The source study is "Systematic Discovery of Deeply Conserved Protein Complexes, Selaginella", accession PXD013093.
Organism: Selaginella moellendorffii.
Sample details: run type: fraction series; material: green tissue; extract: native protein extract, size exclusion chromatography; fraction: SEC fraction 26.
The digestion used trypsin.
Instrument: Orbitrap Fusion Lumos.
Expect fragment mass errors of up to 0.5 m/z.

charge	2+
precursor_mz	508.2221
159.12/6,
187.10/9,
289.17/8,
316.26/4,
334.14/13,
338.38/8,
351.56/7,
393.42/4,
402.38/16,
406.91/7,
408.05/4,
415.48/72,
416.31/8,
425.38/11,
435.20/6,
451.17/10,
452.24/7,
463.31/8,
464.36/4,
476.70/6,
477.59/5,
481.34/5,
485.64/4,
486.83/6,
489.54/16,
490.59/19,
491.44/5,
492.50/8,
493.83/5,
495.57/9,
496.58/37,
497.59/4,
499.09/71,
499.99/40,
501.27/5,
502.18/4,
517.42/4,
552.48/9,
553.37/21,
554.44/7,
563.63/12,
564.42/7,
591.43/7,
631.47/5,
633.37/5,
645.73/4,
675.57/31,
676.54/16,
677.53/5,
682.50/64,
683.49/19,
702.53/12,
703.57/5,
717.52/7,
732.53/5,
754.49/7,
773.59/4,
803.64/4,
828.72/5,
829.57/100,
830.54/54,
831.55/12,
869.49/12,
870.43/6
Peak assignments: 425.38 [y3 +YDK] | 553.37 [y4 +Q] | 682.50 [y5 +E] | 829.57 [y6 +F] | 415.48 [y6++] | 451.17 [y7++ +A] | 187.10 [b2 +DA] | 334.14 [b3 +F] | 463.31 [b4 +E] | 591.43 [b5 +Q] | 754.49 [b6 +Y] | 869.49 [b7 +D] | 316.26 [b3-H2O] | 159.12 [a2] | 499.09 [parent-H2O++] | 554.44 [y4 isotope] | 683.49 [y5 isotope] | 830.54 [y6 isotope] | 870.43 [b7 isotope]
Peptide candidates:
1) DAFEQYDK, probability 99%
Molecular formula: C45H62N10O17
Monoisotopic mass: 1014.4294 Da
Explained intensity: 55%
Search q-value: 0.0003
Precursor neutral mass: 1014.430 Da
Stretches of unproven order: none